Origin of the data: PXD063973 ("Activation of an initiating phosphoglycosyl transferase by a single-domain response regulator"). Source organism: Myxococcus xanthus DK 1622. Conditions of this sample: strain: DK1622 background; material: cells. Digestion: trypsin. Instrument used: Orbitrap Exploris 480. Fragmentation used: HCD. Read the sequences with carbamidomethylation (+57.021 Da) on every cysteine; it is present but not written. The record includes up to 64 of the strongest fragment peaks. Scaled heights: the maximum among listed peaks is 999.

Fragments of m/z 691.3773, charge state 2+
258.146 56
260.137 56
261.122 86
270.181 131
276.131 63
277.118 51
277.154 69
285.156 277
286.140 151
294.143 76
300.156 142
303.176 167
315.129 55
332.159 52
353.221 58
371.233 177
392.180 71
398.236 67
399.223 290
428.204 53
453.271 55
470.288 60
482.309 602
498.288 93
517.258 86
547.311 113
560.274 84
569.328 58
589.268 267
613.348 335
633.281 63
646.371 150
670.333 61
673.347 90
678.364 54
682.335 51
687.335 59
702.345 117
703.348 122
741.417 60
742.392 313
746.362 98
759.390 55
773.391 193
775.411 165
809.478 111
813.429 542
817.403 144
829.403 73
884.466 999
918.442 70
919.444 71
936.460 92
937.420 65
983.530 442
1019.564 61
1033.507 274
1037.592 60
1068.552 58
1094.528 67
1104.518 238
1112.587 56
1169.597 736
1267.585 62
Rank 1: VLGEVAAEMPPLR
Confidence: 99%
Also possible: -
Precursor mass error: -2.5 ppm
Bonds covered: 8 of 12
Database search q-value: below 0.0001
From protein: Polyketide synthase (MXAN_4528, Q1D3S7)
Protein positions: 1528-1540
Species: Myxococcus xanthus
Order not fixed by the main ion series: V1-L2, P10-R13
Explained peaks:
ion	m/z
y4	482.31
y5	613.35
y6	742.39
y7	813.43
y8	884.47
y9	983.53
y10	1112.59
y11	1169.60
b3	270.18
b4	399.22
b5	498.29
b6	569.33
internal GEV	286.14
internal LGE	300.16
Likely co-fragmented peptide: EKVEPLLVEPYALGNDQR, 3+, precursor 690.70. Ions: b2 258.15, y2 303.18, y5 589.27, y7 773.39, b7 809.48, y9 1033.51, b9 1037.59